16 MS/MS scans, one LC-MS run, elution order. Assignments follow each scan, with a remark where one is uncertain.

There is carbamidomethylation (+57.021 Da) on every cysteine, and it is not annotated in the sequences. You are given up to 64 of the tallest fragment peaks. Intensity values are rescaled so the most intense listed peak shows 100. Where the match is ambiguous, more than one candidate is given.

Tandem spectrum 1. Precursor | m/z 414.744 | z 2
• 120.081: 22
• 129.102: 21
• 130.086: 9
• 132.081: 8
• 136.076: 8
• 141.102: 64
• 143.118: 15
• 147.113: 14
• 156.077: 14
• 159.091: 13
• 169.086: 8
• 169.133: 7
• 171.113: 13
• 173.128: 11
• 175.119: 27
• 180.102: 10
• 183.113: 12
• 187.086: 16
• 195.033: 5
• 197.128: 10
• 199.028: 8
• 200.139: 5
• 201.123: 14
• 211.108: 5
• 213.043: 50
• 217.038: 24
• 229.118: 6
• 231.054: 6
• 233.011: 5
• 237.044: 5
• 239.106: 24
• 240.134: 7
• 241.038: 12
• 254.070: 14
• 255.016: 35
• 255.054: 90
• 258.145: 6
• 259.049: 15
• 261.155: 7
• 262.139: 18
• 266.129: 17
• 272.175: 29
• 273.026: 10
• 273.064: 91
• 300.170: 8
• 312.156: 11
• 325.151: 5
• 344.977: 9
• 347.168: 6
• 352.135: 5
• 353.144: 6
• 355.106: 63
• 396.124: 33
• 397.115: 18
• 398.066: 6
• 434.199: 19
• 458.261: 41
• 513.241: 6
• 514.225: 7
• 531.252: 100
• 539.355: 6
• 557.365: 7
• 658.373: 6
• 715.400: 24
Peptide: LGSLPVDK - very likely, 90%
Termini: one end was not made by the enzyme
Marked peaks:
* 458.261 = y4
* 715.400 = y7
* 129.102 = y1-H2O
* 262.139 = y2
* 143.118 = a2
* 147.113 = y1
* 171.113 = b2
* 130.086 = y1-NH3
* 240.134 = b3-H2O
* 658.373 = y6
* 258.145 = b3

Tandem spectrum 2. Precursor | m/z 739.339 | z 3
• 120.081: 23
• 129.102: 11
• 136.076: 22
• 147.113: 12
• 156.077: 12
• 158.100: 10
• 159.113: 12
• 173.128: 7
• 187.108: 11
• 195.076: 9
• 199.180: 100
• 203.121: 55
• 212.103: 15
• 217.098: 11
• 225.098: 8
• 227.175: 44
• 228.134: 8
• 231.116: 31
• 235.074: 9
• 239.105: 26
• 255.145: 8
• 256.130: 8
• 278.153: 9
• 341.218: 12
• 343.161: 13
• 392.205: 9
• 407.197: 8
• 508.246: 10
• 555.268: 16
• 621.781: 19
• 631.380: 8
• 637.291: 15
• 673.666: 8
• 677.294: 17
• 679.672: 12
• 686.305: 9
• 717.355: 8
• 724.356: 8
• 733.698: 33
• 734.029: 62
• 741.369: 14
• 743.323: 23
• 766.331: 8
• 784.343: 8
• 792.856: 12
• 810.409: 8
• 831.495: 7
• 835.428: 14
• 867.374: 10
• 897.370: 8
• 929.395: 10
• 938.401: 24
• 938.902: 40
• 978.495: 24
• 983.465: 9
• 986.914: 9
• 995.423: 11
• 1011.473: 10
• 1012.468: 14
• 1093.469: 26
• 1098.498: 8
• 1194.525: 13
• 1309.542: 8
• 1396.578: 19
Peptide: LINPSASHSDTPETEETEMK - near certain, 99%
Termini: one end was not made by the enzyme
Marked peaks:
* 199.180 = a2
* 227.175 = b2
* 938.902 = y17++ isotope
* 1093.469 = y9
* 938.401 = y17++
* 1396.578 = y12
* 637.291 = y5
* 1194.525 = y10
* 343.161 = int PSAS
* 147.113 = y1
* 341.218 = b3
* 995.423 = y18++
* 129.102 = y1-H2O
* 867.374 = y7
* 929.395 = y17-H2O++
* 508.246 = y4
* 278.153 = y2
* 986.914 = y18-NH3++
* 1309.542 = y11
* 766.331 = y6
* 407.197 = y3
* 256.130 = int PSA

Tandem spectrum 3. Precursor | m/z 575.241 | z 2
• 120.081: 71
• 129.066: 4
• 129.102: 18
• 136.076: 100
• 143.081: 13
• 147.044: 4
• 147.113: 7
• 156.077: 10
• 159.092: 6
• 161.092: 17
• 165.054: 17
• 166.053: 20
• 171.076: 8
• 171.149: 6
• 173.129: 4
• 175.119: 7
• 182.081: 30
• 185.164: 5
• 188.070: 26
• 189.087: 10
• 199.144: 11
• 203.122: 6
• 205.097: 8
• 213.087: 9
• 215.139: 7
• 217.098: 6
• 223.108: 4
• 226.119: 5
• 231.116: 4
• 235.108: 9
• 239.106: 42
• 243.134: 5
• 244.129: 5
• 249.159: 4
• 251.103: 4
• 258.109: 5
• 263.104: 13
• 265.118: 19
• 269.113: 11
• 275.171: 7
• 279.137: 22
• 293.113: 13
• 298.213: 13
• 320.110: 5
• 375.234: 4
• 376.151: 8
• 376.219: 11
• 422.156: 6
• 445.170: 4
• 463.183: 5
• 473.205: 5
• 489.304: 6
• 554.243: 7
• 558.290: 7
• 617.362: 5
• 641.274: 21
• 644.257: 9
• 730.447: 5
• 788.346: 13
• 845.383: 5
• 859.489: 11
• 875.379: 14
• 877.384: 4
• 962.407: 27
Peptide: FDDKPDYSY - toss-up, 60% or another sequence or form - toss-up, 40%
Marked peaks:
* 136.076 = immonium Y
* 120.081 = immonium F
* 182.081 = y1
* 263.104 = b2
* 269.113 = y2
* 235.108 = a2
* 644.257 = y5
* 376.151 = int PDY
* 463.183 = int PDYS
* 251.103 = y2-H2O

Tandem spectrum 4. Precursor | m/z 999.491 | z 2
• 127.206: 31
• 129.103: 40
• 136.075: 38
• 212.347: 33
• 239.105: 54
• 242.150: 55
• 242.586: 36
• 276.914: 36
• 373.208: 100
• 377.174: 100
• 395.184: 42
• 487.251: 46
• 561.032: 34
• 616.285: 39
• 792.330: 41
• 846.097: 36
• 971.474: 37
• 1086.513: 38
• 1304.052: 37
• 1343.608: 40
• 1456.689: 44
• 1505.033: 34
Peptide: LQQTALQEDQENINPEK - very likely, 90%
Termini: one end was not made by the enzyme
Marked peaks:
* 373.208 = y3
* 242.150 = b2
* 487.251 = y4
* 1456.689 = y12
* 129.103 = y1-H2O
* 1343.608 = y11
* 1086.513 = y9
* 971.474 = y8

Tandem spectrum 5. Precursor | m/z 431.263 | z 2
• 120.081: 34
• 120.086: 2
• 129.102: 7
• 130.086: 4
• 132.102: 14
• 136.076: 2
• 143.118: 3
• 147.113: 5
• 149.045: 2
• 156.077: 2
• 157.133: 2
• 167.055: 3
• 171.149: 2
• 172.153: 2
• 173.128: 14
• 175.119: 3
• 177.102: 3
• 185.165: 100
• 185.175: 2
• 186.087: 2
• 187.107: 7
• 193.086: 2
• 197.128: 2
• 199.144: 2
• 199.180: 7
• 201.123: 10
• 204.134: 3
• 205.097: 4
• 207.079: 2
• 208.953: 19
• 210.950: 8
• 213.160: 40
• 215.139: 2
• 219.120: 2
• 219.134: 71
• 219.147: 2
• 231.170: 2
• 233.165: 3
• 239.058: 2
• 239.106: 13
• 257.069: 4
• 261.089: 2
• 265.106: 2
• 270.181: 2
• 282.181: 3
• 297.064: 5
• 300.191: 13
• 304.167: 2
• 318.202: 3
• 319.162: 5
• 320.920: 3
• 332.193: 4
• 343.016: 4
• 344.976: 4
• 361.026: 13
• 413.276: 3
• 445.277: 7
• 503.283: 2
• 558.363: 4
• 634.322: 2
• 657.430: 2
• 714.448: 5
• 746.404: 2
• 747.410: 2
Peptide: FGVIIGQK - very likely, 90%
Termini: one end was not made by the enzyme
Marked peaks:
* 120.081 = immonium F
* 129.102 = y1-H2O
* 445.277 = y4
* 147.113 = y1
* 714.448 = y7
* 332.193 = y3
* 205.097 = b2
* 558.363 = y5
* 130.086 = y1-NH3
* 177.102 = a2
* 657.430 = y6
* 304.167 = b3

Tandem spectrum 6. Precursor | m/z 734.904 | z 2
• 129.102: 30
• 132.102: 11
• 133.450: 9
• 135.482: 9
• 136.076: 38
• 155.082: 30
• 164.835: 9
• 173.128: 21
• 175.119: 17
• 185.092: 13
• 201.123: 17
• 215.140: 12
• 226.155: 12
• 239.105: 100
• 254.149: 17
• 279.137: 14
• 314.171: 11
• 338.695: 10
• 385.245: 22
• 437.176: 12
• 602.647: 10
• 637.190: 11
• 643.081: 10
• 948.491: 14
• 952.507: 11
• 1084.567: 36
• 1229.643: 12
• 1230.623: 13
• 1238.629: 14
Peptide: KPVSTTNLQDPGVL - very likely, 85% or another sequence or form - long shot, 15%
Termini: one end was not made by the enzyme
Marked peaks:
* 1084.567 = b10
* 385.245 = y4
* 1238.629 = b12
* 226.155 = b2
* 132.102 = y1
* 952.507 = b9-NH3

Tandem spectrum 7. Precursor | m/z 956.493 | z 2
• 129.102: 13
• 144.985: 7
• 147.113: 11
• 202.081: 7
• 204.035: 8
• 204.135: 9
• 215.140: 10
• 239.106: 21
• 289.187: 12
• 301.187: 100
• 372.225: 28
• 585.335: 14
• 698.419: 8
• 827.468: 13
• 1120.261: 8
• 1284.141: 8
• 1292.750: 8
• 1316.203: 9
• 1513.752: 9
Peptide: LTGQNSGDVNVEINVAPGK - very likely, 90%
Termini: one end was not made by the enzyme
Marked peaks:
* 301.187 = y3
* 372.225 = y4
* 585.335 = y6
* 129.102 = y1-H2O
* 827.468 = y8
* 147.113 = y1
* 215.140 = b2
* 204.135 = y2
* 698.419 = y7
* 202.081 = int NS

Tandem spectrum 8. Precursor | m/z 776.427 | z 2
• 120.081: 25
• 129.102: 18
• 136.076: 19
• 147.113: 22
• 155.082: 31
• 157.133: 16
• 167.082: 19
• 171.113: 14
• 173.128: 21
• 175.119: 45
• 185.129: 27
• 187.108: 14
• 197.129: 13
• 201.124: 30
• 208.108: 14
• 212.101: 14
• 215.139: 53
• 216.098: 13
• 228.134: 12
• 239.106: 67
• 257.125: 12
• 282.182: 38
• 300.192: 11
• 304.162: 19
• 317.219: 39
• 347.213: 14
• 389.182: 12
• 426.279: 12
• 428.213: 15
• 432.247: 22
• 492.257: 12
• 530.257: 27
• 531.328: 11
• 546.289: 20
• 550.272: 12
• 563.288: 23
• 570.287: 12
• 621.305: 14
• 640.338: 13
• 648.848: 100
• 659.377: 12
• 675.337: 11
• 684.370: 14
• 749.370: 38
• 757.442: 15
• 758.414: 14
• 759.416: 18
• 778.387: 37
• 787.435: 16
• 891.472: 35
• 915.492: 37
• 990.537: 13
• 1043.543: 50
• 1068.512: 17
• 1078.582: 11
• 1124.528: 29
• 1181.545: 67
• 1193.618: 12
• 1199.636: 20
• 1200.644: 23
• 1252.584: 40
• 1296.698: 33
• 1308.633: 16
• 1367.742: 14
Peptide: LAAPGVQQQLELER - near certain, 99%
Termini: one end was not made by the enzyme
Marked peaks:
* 648.848 = y11++
* 1043.543 = y8
* 175.119 = y1
* 915.492 = y7
* 1296.698 = y11
* 185.129 = b2
* 563.288 = y9-NH3++
* 1200.644 = y10 isotope
* 546.289 = y4
* 1199.636 = y10
* 304.162 = y2
* 787.435 = y6
* 157.133 = a2
* 684.370 = y12++
* 1367.742 = y12
* 640.338 = y11-NH3++
* 659.377 = y5

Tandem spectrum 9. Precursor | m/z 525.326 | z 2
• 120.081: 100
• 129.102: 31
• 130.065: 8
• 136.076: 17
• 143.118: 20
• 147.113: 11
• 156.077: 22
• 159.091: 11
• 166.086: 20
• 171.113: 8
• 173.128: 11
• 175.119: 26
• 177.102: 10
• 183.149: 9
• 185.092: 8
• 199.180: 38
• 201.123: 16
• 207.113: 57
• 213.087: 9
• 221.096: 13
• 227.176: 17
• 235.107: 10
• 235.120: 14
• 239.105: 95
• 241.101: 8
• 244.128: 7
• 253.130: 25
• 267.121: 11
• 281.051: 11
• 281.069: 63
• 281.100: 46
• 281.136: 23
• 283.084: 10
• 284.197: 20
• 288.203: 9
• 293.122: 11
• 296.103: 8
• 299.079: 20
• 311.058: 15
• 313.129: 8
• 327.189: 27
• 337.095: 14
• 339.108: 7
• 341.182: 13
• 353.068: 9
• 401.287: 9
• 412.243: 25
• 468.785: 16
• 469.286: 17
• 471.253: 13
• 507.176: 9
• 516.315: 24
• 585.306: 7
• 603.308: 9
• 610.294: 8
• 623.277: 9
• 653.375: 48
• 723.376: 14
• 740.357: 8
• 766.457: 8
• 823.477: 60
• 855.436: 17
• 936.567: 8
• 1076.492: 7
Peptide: LLGIHDIIR - near certain, 99%
Termini: one end was not made by the enzyme
Marked peaks:
* 823.477 = y7
* 653.375 = y5
* 199.180 = a2
* 327.189 = y5++
* 175.119 = y1
* 412.243 = y7++
* 516.315 = y4
* 284.197 = b3
* 227.176 = b2
* 469.286 = y8++ isotope
* 468.785 = y8++
* 401.287 = y3
* 288.203 = y2
* 936.567 = y8
* 766.457 = y6

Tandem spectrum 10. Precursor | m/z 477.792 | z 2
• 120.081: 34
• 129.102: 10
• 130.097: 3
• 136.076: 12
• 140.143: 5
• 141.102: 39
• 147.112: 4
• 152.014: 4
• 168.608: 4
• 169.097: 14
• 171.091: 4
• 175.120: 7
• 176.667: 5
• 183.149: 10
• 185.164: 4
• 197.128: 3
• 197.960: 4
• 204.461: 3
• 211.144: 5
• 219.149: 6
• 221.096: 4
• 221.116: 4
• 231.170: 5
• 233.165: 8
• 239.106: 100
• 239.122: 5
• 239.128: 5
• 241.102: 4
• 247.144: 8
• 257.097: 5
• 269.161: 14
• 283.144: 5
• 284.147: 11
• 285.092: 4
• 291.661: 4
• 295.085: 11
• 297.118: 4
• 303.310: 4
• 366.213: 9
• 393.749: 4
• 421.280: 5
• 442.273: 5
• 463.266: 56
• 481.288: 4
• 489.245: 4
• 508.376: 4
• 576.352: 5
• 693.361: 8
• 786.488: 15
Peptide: APPILPPHL - near certain, 99%
Termini: one end was not made by the enzyme
Marked peaks:
* 463.266 = y4
* 141.102 = a2
* 786.488 = y7
* 269.161 = y2
* 169.097 = b2
* 366.213 = y3
* 442.273 = y8++
* 576.352 = y5
* 421.280 = int PPIL
* 393.749 = y7++

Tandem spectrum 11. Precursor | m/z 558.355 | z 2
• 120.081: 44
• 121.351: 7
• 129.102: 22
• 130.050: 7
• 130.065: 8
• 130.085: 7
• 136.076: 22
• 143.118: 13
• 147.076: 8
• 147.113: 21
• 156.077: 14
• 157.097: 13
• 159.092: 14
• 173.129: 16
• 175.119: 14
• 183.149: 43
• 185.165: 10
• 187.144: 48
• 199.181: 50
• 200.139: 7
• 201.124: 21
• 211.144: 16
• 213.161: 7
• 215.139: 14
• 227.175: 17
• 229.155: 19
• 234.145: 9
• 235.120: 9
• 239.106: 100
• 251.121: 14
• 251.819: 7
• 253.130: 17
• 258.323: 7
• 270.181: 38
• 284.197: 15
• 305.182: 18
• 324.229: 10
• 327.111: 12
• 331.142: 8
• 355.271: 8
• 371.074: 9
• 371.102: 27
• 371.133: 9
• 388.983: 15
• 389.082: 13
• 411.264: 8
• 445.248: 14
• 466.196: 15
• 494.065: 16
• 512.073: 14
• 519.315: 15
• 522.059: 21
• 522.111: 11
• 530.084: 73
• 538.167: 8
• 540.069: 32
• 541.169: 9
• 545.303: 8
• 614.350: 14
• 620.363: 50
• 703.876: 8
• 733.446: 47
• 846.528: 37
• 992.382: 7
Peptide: VGILITTIASK - near certain, 99%
Termini: one end was not made by the enzyme
Marked peaks:
* 620.363 = y6
* 733.446 = y7
* 270.181 = b3
* 846.528 = y8
* 129.102 = a2
* 147.113 = y1
* 305.182 = y3
* 519.315 = y5
* 284.197 = int GIL
* 157.097 = b2
* 234.145 = y2
* 130.085 = y1-NH3

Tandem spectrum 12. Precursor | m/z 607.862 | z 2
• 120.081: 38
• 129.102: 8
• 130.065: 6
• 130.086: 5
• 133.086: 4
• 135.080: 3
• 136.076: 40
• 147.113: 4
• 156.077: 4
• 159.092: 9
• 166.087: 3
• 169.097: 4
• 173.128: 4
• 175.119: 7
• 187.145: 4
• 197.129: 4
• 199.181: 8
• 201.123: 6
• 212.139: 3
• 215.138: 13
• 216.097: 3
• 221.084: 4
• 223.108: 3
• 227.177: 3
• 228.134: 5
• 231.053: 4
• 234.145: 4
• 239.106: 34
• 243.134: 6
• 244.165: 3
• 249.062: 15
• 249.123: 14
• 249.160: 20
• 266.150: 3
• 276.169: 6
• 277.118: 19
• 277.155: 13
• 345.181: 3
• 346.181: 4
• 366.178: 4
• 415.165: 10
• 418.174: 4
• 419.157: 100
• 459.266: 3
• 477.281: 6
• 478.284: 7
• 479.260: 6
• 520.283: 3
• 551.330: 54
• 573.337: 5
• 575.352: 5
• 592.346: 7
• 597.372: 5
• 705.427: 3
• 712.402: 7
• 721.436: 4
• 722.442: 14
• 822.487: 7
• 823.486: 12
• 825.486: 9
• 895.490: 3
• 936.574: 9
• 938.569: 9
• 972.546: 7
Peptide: YLIIDHLISK - very likely, 90%
Termini: one end was not made by the enzyme
Marked peaks:
* 136.076 = immonium Y
* 249.160 = a2
* 277.155 = b2
* 825.486 = y7
* 938.569 = y8
* 129.102 = y1-H2O
* 712.402 = y6
* 597.372 = y5
* 130.086 = y1-NH3
* 147.113 = y1
* 234.145 = y2

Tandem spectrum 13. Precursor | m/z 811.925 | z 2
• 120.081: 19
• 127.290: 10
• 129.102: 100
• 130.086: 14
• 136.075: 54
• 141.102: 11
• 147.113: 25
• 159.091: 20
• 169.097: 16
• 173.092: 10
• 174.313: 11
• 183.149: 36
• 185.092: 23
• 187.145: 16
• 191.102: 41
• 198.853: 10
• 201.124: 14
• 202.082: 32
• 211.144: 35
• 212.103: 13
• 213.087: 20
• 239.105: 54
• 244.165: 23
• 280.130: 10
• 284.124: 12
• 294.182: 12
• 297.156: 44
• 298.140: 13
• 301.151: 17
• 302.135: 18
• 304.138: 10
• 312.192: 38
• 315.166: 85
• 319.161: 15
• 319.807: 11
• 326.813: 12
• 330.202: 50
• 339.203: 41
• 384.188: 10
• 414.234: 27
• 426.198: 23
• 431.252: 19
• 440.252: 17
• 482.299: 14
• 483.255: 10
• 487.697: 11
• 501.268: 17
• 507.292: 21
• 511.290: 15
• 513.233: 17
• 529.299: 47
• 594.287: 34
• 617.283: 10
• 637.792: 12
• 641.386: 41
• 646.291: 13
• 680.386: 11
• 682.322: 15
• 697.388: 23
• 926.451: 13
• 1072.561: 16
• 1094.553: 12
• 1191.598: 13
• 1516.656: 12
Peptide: NSLVSPAQEPAPLQTA - near certain, 99%
Termini: one end was not made by the enzyme
Marked peaks:
* 315.166 = b3
* 529.299 = y5
* 297.156 = b3-H2O
* 339.203 = int PLQ
* 191.102 = y2
* 594.287 = int PAQEPA
* 202.082 = b2
* 414.234 = b4
* 697.388 = y7
* 426.198 = int PAQE
* 507.292 = int PAPLQ
* 302.135 = y3-NH3
* 501.268 = b5
* 440.252 = int PLQT
* 301.151 = y3-H2O
* 319.161 = y3
* 511.290 = y5-H2O
* 1191.598 = b12
* 298.140 = b3-NH3
* 926.451 = b9
* 1094.553 = b11
* 384.188 = int SPAQ
* 173.092 = y2-H2O
* 483.255 = b5-H2O

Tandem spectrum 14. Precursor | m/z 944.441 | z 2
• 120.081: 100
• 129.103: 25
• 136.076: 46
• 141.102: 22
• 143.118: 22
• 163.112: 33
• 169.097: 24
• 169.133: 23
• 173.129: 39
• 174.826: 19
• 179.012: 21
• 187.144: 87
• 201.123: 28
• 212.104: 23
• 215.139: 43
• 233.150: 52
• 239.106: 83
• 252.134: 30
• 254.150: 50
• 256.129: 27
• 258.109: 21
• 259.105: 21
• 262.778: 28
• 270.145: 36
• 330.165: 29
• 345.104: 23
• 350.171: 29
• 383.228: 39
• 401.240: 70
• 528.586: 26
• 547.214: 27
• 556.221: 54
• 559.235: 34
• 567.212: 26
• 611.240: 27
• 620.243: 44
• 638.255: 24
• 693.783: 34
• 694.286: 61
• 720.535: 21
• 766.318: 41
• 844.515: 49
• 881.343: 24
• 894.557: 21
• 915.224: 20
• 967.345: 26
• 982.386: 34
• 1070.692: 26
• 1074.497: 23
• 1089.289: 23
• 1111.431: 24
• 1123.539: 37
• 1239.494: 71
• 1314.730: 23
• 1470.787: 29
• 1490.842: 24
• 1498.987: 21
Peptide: DGHADAAQDTEQFVATVL - likely, 80% or another sequence or form - long shot, 20%
Marked peaks:
* 120.081 = immonium F
* 1239.494 = b12
* 556.221 = b11++
* 620.243 = b12++
* 766.318 = b8
* 982.386 = b10
* 693.783 = b13++
* 547.214 = b11-H2O++
* 611.240 = b12-H2O++
* 567.212 = b6
* 638.255 = b7
* 1111.431 = b11
* 881.343 = b9
* 258.109 = int ADA

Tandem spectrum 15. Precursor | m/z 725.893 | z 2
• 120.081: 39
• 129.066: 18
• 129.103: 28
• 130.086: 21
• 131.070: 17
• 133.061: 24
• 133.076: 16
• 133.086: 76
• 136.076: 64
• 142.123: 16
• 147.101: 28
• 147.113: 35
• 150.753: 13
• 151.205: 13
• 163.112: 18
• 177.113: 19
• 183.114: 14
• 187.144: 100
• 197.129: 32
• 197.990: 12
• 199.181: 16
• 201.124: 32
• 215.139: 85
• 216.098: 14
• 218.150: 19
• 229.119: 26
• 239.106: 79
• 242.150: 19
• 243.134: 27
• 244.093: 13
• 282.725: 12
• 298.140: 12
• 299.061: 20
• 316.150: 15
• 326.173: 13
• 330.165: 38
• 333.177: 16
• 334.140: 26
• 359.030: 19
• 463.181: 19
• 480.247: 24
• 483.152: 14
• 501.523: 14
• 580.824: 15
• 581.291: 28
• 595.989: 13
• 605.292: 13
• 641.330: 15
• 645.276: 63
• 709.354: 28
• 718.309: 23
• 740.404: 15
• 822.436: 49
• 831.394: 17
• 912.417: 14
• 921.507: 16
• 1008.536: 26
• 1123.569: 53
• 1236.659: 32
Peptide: ITLDSVLQTFDAK - near certain, 99%
Termini: one end was not made by the enzyme
Marked peaks:
* 187.144 = a2
* 215.139 = b2
* 1123.569 = y10
* 822.436 = y7
* 120.081 = immonium F
* 330.165 = int TLD
* 147.113 = y1
* 197.129 = b2-H2O
* 1236.659 = y11
* 201.124 = y2-NH3
* 581.291 = y5
* 129.103 = y1-H2O
* 709.354 = y6
* 229.119 = int LD
* 334.140 = int FDA
* 1008.536 = y9
* 480.247 = y4
* 130.086 = y1-NH3
* 242.150 = int LQ
* 218.150 = y2
* 921.507 = y8
* 333.177 = y3
* 316.150 = y3-NH3

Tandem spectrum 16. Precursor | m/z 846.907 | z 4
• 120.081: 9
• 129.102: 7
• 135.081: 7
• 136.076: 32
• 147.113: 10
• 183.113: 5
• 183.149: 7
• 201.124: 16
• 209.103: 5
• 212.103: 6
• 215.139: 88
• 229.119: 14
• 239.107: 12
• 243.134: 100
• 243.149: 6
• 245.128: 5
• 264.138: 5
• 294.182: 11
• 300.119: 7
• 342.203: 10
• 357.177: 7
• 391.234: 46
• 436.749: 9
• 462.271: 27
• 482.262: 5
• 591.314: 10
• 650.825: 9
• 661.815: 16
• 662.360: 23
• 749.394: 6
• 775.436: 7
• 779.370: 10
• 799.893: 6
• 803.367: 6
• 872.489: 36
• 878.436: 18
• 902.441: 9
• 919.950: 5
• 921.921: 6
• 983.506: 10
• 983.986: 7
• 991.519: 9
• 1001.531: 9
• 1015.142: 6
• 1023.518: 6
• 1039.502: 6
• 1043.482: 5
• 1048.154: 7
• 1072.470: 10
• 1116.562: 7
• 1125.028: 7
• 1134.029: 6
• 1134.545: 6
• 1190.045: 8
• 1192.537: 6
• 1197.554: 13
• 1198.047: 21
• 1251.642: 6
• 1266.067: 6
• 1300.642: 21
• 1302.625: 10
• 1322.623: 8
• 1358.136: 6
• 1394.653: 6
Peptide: IEVEQALAHPYLEQYYDPSDEPIAEAPFK plus a sodium ion in place of a proton (+21.982 Da), site not determined - very likely, 90%
Marked peaks:
* 243.134 = b2
* 215.139 = a2
* 391.234 = y3
* 872.489 = y8
* 136.076 = immonium Y
* 462.271 = y4
* 1198.047 = y20++ isotope
* 1300.642 = y12
* 201.124 = int EV-CO
* 229.119 = int EV
* 1197.554 = y20++
* 294.182 = y2
* 591.314 = y5
* 147.113 = y1
* 342.203 = b3
* 991.519 = b9
* 120.081 = immonium F
* 436.749 = y8++
* 650.825 = y12++
* 1001.531 = y9
* 775.436 = y7
* 1048.154 = y27+++
* 129.102 = y1-H2O
* 357.177 = int VEQ
* 1116.562 = y10
* 300.119 = int DPS
* 1251.642 = b11
* 1192.537 = b20++
* 1266.067 = y21++
* 1015.142 = y26+++
* 1358.136 = y23++
* 245.128 = int PF
* 482.262 = int PIAEA
* 209.103 = int AH

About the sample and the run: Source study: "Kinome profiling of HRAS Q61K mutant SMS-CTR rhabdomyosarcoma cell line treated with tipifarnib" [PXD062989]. Material from Homo sapiens was analysed. Study of adaptive kinome responses to the farnesyltransferase inhibitor tipifarnib in an HRAS Q61K mutant fusion-negative rhabdomyosarcoma cell line. Cells were exposed to 100 nM tipifarnib for 24 or 48 hours, and active kinases were captured by multiplexed kinase inhibitor beads for LC-MS profiling. Sample conditions: strain: SMS-CTR; material: rhabdomyosarcoma cell line; genotype: HRAS Q61K mutant; extract: multiplexed kinase inhibitor bead enrichment. Digested with trypsin. Instrument: Q Exactive HF, HCD.